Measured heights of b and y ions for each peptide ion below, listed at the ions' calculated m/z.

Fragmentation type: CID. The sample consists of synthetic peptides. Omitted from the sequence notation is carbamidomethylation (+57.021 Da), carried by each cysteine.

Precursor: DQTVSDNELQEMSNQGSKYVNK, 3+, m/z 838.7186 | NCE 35
244.093=15 = b2|345.140=31 = b3|398.222=15 = y7++|444.209=31 = b4
562.788=15 = y10++|628.309=15 = y11++|756.859=31 = y13++|813.401=15 = y14++
877.923=31 = y15++|934.944=92 = y16++|992.457=184 = y17++|1035.974=922 = y18++
1085.508=768 = y19++|1127.500=169 = b20++|1136.031=999 = y20++

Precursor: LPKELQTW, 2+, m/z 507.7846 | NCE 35
205.097=300 = y1|211.144=60 = b2|234.644=10 = b4++|306.145=460 = y2
339.239=60 = b3|405.740=60 = b7++|434.203=110 = y3|451.243=999 = y7++
468.282=70 = b4|547.287=10 = y4|581.366=160 = b5|676.330=30 = y5
709.424=529 = b6|804.425=200 = y6|810.472=579 = b7|901.478=230 = y7

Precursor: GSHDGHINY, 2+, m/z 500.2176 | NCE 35
182.081=20 = y1|282.120=30 = b3|296.124=180 = y2|352.659=80 = b7++
397.147=60 = b4|409.681=999 = b8++|428.191=270 = y7++|454.168=20 = b5
471.707=40 = y8++|591.227=100 = b6|603.289=60 = y5|704.311=330 = b7
718.315=70 = y6|818.354=30 = b8

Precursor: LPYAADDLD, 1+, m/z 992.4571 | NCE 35
374.207=50 = b3|445.245=70 = b4|516.282=160 = b5|619.257=80 = y6
631.309=400 = b6|746.336=999 = b7|782.320=90 = y7|859.420=789 = b8
879.373=300 = y8

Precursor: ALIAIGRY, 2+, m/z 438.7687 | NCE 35
182.081=210 = y1|185.128=300 = b2|254.648=30 = y4++|298.213=370 = b3
338.182=60 = y2|346.708=529 = y6++|348.232=100 = b7++|369.250=519 = b4
395.204=999 = y3|403.250=20 = y7++|482.334=679 = b5|508.288=529 = y4
539.355=40 = b6|579.325=749 = y5|692.409=589 = y6|695.456=330 = b7

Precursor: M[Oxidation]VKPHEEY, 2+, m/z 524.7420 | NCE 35
182.081=80 = y1|247.111=120 = b2|305.163=10 = b5++|311.124=30 = y2
337.643=40 = y5++|369.684=140 = b6++|375.206=20 = b3|434.205=999 = b7++
440.166=20 = y3|577.225=20 = y4|609.318=200 = b5|674.278=170 = y5
738.360=180 = b6|802.373=100 = y6|867.403=30 = b7

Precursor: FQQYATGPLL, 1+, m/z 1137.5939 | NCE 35
342.239=49 = y3|399.260=49 = y4|404.193=73 = b3|500.308=426 = y5
567.256=122 = b4|571.345=329 = y6|638.293=500 = b5|734.408=329 = y7
739.341=621 = b6|796.362=779 = b7|862.467=341 = y8|893.415=37 = b8
990.525=12 = y9|1006.499=999 = b9

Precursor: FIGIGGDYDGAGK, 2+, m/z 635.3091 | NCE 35
261.160=190 = b2|318.181=200 = b3|332.193=40 = y4|431.265=130 = b4
447.220=20 = y5|488.287=50 = b5|505.233=90 = y11++|545.308=10 = b6
610.283=50 = y6|660.335=20 = b7|725.310=40 = y7|782.332=220 = y8
839.353=999 = y9|938.425=30 = b9|952.437=90 = y10|1009.458=759 = y11
1066.484=20 = b11

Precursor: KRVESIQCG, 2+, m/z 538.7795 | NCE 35
236.070=509 = y2|285.203=40 = b2|364.129=150 = y3|384.272=30 = b3
421.248=110 = b7++|477.213=20 = y4|501.263=380 = b8++|513.314=240 = b4
564.245=50 = y5|600.346=60 = b5|693.287=20 = y6|713.430=430 = b6
792.356=30 = y7|841.489=999 = b7|948.457=50 = y8

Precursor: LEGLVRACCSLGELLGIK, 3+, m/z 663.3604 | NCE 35
215.655=40 = y4++|243.134=70 = b2|300.155=20 = b3|317.218=10 = y3
413.239=10 = b4|430.302=10 = y4|530.257=20 = b9++|543.386=20 = y5
573.773=40 = b10++|625.318=10 = y11++|630.315=80 = b11++|672.429=20 = y6
723.347=30 = b13++|729.451=180 = y7|738.887=50 = y13++|739.446=60 = b7
779.889=80 = b14++|788.421=220 = y14++|836.431=40 = b15++|842.535=30 = y8
844.963=40 = y15++|864.942=20 = b16++|873.474=999 = y16++|921.484=30 = b17++
929.567=40 = y9|937.995=100 = y17++|1089.597=20 = y10

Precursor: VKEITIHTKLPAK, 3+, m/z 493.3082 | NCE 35
147.113=10 = y1|228.171=112 = b2|278.694=20 = y5++|286.176=10 = b5++
315.203=51 = y3|329.218=20 = y6++|357.213=61 = b3|397.748=112 = y7++
411.248=51 = b7++|428.287=51 = y4|454.290=224 = y8++|461.771=31 = b8++
470.297=31 = b4|504.814=102 = y9++|556.382=31 = y5|561.356=265 = y10++
571.345=10 = b5|582.361=20 = b10++|625.877=999 = y11++|630.887=20 = b11++
657.429=173 = y6|666.406=275 = b12++|684.429=41 = b6|689.924=224 = y12++
794.488=41 = y7